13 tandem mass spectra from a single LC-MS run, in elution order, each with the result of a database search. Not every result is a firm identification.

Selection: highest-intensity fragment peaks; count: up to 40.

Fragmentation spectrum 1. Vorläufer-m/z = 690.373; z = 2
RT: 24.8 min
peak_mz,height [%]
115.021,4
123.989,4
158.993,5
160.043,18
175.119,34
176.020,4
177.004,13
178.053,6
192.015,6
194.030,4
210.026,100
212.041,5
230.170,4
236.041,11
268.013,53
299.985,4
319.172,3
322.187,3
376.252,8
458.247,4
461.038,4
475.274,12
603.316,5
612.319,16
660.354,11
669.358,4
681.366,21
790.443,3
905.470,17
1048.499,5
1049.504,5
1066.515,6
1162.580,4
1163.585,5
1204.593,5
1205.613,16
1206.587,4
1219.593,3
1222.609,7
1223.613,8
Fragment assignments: y1 175.119, y4 475.274, b1 376.252, b4 790.443, b5 905.470, b8++ 603.316, y4-NH3 458.247, prec-H2O++ 681.366
Top candidate: [TMTpro]-AWEVDSGRR
How sure: very strong, 99%
Runners-up: none in contention
Formula: C53[13C]7H95N17[15N]2O18
Backbone bonds with an ion: 4 of 8
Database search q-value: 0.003
Organism: Mus musculus
Neutral mass: 1378.731 Da

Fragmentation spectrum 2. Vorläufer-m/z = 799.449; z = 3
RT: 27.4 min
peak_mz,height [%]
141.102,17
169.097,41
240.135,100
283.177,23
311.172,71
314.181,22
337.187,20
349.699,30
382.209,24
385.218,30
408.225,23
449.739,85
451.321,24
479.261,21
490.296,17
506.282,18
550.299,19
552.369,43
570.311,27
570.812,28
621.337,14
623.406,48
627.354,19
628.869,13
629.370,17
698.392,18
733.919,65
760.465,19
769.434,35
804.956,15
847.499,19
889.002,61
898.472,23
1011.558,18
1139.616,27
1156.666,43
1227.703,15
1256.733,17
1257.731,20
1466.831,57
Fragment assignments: y1 451.321, y2 552.369, y3 623.406, y4 760.465, y5 847.499, y9 1256.733, y9++ 628.869, b2 490.296, b3 627.354, b3++ 314.181, b4 698.392, b4++ 349.699, b5 769.434, b5++ 385.218, b6 898.472, b6++ 449.739, b7 1011.558, b7++ 506.282, b8 1139.616, b8++ 570.311, y12-H2O++ 804.956, b8++ isotope 570.812, y9++ isotope 629.370, y9 isotope 1257.731
Top candidate: [TMTpro]-GQHAAEIQPLAQSHATK[TMTpro] as its M+1 isotope
How sure: strong, 90%
Runners-up: none in contention
Formula: C92[13C]14H173N27[15N]4O31
Backbone bonds with an ion: 12 of 16
Organism: Mus musculus
Neutral mass: 2395.325 Da (M+1 peak)

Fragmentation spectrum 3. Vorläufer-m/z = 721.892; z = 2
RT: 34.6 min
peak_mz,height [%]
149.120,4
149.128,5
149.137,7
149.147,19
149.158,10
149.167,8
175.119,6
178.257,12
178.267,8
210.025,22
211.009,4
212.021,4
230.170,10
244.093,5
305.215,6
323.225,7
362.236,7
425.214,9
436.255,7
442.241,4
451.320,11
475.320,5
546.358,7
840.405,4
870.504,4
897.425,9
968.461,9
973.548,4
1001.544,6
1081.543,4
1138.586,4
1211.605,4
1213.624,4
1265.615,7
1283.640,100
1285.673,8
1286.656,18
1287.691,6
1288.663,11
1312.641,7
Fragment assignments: y1 175.119, y4 442.241, y8 840.405, y9 897.425, y10 968.461, y11 1081.543, b1 362.236, b2 475.320, b3 546.358, b7 870.504, b8 1001.544, y4-NH3 425.214, a8 973.548, whole tag 305.215
Top candidate: [TMTpro]-GLAGPP[Oxidation]GMP[Oxidation]GPR
How sure: weak, 60%
Runners-up: [TMTpro]-GLAGPP[Oxidation]GMPGP[Oxidation]R (very weak, 5%); other (very weak, 35%)
Neutral mass: 1441.769 Da

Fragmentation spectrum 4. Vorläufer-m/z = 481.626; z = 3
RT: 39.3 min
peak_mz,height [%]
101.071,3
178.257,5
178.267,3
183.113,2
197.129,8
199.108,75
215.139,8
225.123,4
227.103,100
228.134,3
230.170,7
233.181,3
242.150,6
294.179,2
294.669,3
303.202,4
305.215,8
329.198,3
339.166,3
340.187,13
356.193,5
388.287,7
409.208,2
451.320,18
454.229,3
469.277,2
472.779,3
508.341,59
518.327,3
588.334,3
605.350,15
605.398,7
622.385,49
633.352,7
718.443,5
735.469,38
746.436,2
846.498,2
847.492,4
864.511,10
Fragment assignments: y1 451.320, y2 508.341, y3 605.398, y3++ 303.202, b2 242.150, b3 356.193, b4 469.277, b2-NH3 225.123, b3-NH3 339.166, Imm-Q 101.071, whole tag 305.215
Top candidate: LQNLQLQPGK[TMTpro]
How sure: very strong, 99%
Runners-up: none in contention
Formula: C58[13C]7H112N16[15N]2O18
Backbone bonds with an ion: 6 of 9
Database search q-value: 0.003
Organism: Mus musculus
Neutral mass: 1441.856 Da

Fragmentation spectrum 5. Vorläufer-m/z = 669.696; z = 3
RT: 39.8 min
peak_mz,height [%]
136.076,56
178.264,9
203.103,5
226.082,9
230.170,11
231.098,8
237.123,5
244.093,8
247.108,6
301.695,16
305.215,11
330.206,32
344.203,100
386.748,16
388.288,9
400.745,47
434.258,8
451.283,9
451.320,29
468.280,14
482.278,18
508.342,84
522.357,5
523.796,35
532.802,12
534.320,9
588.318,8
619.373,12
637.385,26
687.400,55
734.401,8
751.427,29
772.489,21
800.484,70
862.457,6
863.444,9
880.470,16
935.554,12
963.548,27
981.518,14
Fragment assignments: y1 451.320, y2 508.342, y3 637.385, y4 751.427, y5 880.470, y6 981.518, b1 434.258, y3-H2O 619.373, y4-NH3 734.401, y5-H2O 862.457, y5-NH3 863.444, Imm-Y 136.076, whole tag 305.215
Top candidate: [TMTpro]-EMLALYTENEGK[TMTpro] as its M+1 isotope
How sure: very strong, 99%
Runners-up: none in contention
Formula: C76[13C]14H146N16[15N]4O28S
Backbone bonds with an ion: 7 of 11
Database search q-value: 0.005
Organism: Mus musculus
Neutral mass: 2006.066 Da (M+1 peak)

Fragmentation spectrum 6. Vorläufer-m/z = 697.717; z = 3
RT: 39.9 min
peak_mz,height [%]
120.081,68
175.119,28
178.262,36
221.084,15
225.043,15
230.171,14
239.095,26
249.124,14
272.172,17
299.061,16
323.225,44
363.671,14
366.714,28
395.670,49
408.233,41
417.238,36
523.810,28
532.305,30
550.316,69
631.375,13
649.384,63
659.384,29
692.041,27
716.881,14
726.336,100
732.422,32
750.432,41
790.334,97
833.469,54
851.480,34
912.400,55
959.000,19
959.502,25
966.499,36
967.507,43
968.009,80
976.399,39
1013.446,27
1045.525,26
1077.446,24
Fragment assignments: y1 175.119, y6 659.384, y10 1045.525, b4++ 523.810, b8++ 716.881, prec-NH3+++ 692.041
Top candidate: [TMTpro]-K[TMTpro]ATDAEADVASLNR with a sodium ion in place of a proton (+21.982 Da) (unlocalised)
How sure: weak, 40%
Runners-up: other (weak, 60%)
Neutral mass: 2090.129 Da

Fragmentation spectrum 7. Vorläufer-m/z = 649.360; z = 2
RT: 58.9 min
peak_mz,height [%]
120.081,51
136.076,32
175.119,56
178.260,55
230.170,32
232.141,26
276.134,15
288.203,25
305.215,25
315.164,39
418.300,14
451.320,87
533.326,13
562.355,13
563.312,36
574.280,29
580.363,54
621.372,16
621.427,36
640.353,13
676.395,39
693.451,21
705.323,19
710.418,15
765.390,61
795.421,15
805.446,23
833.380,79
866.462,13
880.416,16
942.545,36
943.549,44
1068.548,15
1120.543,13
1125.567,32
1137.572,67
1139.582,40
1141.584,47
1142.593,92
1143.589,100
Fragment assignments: y1 175.119, y7 765.390, y8 880.416, b1 418.300, b2 533.326, b4 795.421, b5 866.462, prec-H2O++ 640.353, Imm-F 120.081, whole tag 305.215
Top candidate: [TMTpro]-LN[Deamidated]DFASAVR
How sure: very strong, 99%
Runners-up: none in contention
Formula: C51[13C]7H93N13[15N]2O18
Backbone bonds with an ion: 5 of 8
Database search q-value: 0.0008
Organism: Mus musculus
Neutral mass: 1296.705 Da

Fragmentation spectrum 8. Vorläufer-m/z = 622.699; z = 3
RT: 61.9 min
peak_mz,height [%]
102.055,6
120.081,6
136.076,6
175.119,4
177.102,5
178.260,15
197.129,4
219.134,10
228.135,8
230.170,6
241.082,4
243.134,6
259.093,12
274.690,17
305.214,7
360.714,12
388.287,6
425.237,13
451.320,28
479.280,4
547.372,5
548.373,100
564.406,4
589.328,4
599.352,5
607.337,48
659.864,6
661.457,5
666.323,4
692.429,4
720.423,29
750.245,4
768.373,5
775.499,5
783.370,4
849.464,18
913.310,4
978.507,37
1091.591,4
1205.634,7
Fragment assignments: y1 451.320, y2 564.406, b5 720.423, b6 849.464, y2-NH3 547.372, a5 692.429, Imm-E 102.055, whole tag 305.214, y2-NH3 isotope 548.373
Top candidate: [TMTpro]-IGGSTETGRHIK[TMTpro] as its M+2 isotope
How sure: weak, 60%
Runners-up: other (weak, 40%)
Neutral mass: 1865.075 Da (M+2 peak)

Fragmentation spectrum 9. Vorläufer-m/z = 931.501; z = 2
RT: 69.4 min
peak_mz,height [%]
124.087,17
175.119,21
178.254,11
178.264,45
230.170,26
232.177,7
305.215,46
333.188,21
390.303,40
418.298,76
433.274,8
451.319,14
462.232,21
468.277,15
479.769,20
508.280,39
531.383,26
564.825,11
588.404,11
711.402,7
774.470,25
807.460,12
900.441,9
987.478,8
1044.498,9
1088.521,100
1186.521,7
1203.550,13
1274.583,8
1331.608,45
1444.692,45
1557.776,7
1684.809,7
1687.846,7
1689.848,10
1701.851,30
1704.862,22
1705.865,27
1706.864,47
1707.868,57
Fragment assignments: y1 175.119, y3 333.188, y4 462.232, y8 900.441, y9 987.478, y10 1088.521, y11 1203.550, y12 1274.583, y13 1331.608, y14 1444.692, b1 418.298, b2 531.383, b3 588.404, b5 774.470, y11-NH3 1186.521, a1 390.303, whole tag 305.215
Top candidate: [TMTpro]-ILGADTSVD[Dehydrated]LEETGR
How sure: weak, 55%
Runners-up: [TMTpro]-ILGADTSVDLE[Dehydrated]ETGR (very weak, 30%); other (very weak, 15%)
Neutral mass: 1860.987 Da

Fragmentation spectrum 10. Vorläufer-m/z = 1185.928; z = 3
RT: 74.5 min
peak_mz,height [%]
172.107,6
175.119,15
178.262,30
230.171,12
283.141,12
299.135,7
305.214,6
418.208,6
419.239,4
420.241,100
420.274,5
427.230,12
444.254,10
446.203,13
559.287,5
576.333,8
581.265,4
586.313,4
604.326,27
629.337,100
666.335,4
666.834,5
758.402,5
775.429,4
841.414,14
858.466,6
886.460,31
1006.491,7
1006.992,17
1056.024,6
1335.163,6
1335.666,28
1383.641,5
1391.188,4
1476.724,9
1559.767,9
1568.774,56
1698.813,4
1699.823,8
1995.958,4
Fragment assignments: y1 175.119, y4 444.254, y6 629.337, y8 841.414, y17++ 1006.491, y18++ 1056.024, y23++ 1335.666, y26++ 1476.724, y28++ 1568.774, b1 420.241, b3 604.326, b5 758.402, b6 886.460, y4-NH3 427.230, y28-H2O++ 1559.767, b3-H2O 586.313, a3 576.333, a6 858.466, internal PGQ 283.141, whole tag 305.214
Top candidate: [TMTpro]-DPSPGQPSN[Deamidated]FIVPFQEQAWQRPDGQPATR
How sure: very weak, 30%
Runners-up: [TMTpro]-DPSPGQPSNFIVPFQEQAWQ[Deamidated]RPDGQPATR (very weak, 15%); [TMTpro]-DPSPGQPSNFIVPFQEQ[Deamidated]AWQRPDGQPATR (very weak, 15%); [TMTpro]-DPSPGQPSNFIVPFQ[Deamidated]EQAWQRPDGQPATR (very weak, 15%); other (very weak, 25%)
Neutral mass: 3554.762 Da

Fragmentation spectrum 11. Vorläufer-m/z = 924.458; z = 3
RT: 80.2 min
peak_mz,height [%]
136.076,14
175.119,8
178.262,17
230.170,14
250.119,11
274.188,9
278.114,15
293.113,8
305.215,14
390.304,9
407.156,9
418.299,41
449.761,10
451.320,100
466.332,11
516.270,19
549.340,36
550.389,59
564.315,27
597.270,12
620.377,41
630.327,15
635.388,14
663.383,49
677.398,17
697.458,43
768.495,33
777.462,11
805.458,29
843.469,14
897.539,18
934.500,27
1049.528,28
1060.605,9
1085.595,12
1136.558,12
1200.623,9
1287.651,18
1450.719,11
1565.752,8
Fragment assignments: y1 451.320, y2 550.389, y3 697.458, y4 768.495, y5 897.539, y6 1060.605, b1 418.299, a1 390.304, internal NYE 407.156, Imm-Y 136.076, whole tag 305.215
Top candidate: [TMTpro]-LM[Oxidation]AGQEDSN[Deamidated]GC[Carbamidomethyl]INYEAFVK[TMTpro]
How sure: moderate, 70%
Runners-up: [TMTpro]-LM[Oxidation]AGQEDSNGC[Carbamidomethyl]IN[Deamidated]YEAFVK[TMTpro] (very weak, 5%); other (very weak, 25%)
Neutral mass: 2770.352 Da

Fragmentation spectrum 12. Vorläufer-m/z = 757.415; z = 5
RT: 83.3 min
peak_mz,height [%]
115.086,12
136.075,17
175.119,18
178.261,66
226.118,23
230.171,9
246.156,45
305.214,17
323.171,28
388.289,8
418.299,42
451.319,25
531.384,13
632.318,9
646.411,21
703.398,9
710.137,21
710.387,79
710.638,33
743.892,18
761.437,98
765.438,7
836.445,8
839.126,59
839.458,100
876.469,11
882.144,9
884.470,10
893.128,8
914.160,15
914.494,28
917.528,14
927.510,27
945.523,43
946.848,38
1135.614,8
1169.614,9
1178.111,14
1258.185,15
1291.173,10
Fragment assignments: y1 175.119, y2 246.156, y5 632.318, y14++ 743.892, y21++ 1258.185, y21+++ 839.126, y23+++ 914.160, b1 418.299, b2 531.384, b3 646.411, b4 761.437, b6 945.523, b6-H2O 927.510, a6 917.528, internal PQ 226.118, internal PPQ 323.171, whole tag 305.214, y21+++ isotope 839.458, y23+++ isotope 914.494
Top candidate: [TMTpro]-ILDDPSPPQPGEEK[TMTpro]LAALTAGGRVEWAEAR as its M+1 isotope
How sure: strong, 90%
Runners-up: none in contention
Formula: C155[13C]14H271N41[15N]4O52
Backbone bonds with an ion: 11 of 29
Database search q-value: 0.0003
Organism: Mus musculus
Neutral mass: 3782.039 Da (M+1 peak)

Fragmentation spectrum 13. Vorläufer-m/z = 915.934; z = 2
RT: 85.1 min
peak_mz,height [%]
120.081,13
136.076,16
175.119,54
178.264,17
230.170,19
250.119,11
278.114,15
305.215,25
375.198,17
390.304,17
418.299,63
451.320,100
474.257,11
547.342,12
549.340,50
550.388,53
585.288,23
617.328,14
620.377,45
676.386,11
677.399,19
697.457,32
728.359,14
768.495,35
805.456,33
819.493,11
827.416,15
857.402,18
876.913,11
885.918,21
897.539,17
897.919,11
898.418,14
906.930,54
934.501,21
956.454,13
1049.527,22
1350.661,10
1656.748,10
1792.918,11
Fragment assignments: y1 175.119, y3 375.198, y5 617.328, b1 418.299, b2 547.342, b4 827.416, b5 956.454, b11 1656.748, y6-H2O 728.359, y7-H2O 857.402, a1 390.304, prec-H2O++ 906.930, whole tag 305.215
Top candidate: [TMTpro]-IEELEEEIEAER, carrying a calcium ion in place of two protons (+37.947 Da) at an undetermined site
How sure: weak, 45%
Runners-up: [TMTpro]-IEELEEELEAER and a calcium ion in place of two protons (+37.947 Da), position not fixed by the fragments (weak, 45%)
Neutral mass: 1829.853 Da

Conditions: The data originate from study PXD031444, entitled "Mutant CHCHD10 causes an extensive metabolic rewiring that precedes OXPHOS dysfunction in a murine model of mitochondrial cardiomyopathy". Biological source: Mus musculus. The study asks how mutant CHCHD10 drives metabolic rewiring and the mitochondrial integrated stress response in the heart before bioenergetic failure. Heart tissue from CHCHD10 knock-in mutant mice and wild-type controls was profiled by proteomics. The sample: material: heart. Protease for the digest: trypsin. Instrument used: Orbitrap Fusion Lumos. Fragmentation used: HCD.